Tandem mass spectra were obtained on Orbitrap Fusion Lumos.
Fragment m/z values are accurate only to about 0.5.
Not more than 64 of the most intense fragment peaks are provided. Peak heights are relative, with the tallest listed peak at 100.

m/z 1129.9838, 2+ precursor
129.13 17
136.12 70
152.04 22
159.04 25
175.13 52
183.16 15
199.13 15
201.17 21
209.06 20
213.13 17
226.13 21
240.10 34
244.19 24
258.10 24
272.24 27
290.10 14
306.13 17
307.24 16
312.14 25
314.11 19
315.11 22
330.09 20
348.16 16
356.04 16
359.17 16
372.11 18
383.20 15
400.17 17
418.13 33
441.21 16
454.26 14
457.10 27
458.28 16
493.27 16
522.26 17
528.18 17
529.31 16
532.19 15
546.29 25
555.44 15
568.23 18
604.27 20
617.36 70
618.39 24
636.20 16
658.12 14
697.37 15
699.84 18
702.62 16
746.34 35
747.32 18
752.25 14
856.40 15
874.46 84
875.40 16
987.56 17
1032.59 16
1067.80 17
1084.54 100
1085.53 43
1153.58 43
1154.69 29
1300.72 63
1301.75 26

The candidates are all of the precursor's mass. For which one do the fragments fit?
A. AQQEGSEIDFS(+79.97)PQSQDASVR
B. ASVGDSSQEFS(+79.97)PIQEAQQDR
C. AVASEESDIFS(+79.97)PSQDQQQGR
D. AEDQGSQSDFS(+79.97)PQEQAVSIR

ASVGDSSQEFS(+79.97)PIQEAQQDR, candidate B.

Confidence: confident
Assignments:
- y9, 1084.54
- y7, 874.46
- y5, 617.36
- y11-H3PO4, 1300.72
- y1, 175.13
- y9 iso1, 1085.53
- y10-H3PO4, 1153.58
- y6, 746.34
- b3-H2O, 240.10
- y3, 418.13
- y10-H3PO4 iso1, 1154.69
- y11-H3PO4 iso1, 1301.75
- y4, 546.29
- b2, 159.04
- b3, 258.10
- y5 iso1, 618.39
- b4, 315.11
- b7, 604.27
- y11++, 699.84
- y6 iso1, 747.32
- y3-H2O, 400.17
- y8, 987.56
- y7 iso1, 875.40
- y7-H2O, 856.40
- y2, 290.10